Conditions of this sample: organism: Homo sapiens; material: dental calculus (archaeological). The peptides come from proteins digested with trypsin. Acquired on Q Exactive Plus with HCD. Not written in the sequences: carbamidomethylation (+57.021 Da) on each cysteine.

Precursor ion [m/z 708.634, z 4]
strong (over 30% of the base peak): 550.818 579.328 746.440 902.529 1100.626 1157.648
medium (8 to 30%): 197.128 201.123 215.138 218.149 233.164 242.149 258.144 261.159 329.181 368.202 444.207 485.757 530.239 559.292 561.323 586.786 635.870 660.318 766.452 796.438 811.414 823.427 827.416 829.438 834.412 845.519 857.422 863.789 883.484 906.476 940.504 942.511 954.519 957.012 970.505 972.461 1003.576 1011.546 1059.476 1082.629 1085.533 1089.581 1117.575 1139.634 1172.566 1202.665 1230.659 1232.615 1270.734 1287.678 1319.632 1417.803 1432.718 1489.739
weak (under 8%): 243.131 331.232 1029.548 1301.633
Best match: AGISDPNRPTGSFLFLGPTGVGKTELAK picked at isotope +1, 85%; AGISDPDRPTGSFLFLGPTGVGKTELAK, 5%
The fragments do not clearly separate these candidates.
Mods: none; Elemental formula: C127H204N34O39; Explained intensity: 56%
Peak labels (best match):
y2	218.149
y3	331.232
y5	561.323
y7	746.440
y9	902.529
y10	1003.576
y11	1100.626
y11 2+	550.818
y12	1157.648
y12 2+	579.328
y13	1270.734
y13 2+	635.870
y14	1417.803
y23 3+	796.438
y25 3+	863.789
b3	242.149
b4	329.181
b5	444.207
y2-NH3	201.123
y12-H2O	1139.634
internal EL-CO	215.138
internal FL-CO	233.164
internal EL	243.131
internal GIS	258.144
internal FL	261.159
internal PNR	368.202